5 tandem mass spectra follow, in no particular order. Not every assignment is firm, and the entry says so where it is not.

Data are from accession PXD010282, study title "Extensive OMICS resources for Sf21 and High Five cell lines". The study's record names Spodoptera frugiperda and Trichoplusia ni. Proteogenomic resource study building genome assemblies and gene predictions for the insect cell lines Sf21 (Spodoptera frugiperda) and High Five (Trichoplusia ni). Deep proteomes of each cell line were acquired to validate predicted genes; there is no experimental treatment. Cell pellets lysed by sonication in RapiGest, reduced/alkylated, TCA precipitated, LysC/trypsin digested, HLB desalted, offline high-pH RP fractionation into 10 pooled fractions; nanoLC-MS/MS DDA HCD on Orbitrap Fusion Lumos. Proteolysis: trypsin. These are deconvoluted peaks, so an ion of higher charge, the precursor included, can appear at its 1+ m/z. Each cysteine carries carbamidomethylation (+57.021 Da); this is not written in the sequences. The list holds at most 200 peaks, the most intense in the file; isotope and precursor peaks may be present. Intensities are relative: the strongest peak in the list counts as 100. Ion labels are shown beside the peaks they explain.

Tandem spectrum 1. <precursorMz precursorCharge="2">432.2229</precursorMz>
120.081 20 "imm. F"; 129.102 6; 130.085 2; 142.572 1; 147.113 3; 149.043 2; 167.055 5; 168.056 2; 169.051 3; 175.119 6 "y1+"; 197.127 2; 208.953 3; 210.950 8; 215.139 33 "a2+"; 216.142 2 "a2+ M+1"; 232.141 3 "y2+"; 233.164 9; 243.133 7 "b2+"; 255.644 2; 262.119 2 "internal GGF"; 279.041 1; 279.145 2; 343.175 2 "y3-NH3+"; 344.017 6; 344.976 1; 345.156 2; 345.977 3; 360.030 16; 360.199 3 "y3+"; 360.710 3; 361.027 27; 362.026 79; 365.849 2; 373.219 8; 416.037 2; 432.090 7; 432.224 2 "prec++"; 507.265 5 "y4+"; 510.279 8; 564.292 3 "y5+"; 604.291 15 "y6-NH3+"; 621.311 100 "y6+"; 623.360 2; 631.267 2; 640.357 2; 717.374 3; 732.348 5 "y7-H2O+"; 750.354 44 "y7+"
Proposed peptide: LEGGFQGR
Reliability: high, 99%
Other possibilities: -
Mods: none
Calculated mass: 862.4297 Da
Share of listed intensity explained: 53%
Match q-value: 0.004
Order not shown by the fragments: none

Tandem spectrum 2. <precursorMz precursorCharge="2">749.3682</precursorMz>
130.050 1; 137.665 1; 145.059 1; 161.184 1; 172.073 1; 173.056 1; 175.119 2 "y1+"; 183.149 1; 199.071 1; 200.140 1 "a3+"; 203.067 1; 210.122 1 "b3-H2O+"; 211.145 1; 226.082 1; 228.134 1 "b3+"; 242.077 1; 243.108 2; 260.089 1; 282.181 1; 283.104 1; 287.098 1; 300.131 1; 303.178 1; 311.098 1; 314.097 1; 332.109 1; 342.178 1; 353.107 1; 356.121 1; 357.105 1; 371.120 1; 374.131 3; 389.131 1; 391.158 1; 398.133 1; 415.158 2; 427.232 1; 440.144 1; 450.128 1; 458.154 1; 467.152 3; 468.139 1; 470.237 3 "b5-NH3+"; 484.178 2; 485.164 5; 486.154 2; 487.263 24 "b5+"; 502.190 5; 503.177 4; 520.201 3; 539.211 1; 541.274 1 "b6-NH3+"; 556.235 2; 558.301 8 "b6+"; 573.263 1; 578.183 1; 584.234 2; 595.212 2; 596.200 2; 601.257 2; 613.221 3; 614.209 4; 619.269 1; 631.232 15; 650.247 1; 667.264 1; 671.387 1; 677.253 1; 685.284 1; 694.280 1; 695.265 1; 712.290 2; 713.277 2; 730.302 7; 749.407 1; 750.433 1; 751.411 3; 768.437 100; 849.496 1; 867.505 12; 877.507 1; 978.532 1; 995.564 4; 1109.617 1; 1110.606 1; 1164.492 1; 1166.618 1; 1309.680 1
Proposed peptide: GLGKMASVCNASFR
Reliability: very low, 25%
Other possibilities: -

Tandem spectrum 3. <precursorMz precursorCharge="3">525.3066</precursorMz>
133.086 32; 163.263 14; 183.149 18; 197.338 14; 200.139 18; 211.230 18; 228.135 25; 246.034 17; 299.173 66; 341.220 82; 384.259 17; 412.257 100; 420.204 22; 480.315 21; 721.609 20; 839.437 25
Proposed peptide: none found

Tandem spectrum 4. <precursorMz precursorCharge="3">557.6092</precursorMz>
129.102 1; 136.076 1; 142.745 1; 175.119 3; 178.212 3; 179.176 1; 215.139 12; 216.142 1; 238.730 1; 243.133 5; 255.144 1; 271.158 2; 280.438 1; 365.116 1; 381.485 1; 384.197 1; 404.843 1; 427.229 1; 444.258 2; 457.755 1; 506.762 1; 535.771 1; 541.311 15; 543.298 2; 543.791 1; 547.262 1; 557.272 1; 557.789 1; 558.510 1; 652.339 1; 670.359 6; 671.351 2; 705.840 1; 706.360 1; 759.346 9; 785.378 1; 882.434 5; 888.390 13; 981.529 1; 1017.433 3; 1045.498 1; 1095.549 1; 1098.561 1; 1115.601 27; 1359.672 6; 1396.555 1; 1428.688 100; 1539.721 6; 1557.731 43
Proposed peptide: no peptide assigned

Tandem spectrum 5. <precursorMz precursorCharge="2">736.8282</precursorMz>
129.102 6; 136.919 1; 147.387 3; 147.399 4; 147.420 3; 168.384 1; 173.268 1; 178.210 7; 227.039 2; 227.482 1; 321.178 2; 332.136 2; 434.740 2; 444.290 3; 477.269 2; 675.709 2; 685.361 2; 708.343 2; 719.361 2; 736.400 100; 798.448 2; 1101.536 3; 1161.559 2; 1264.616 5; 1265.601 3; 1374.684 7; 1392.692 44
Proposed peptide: no reliable match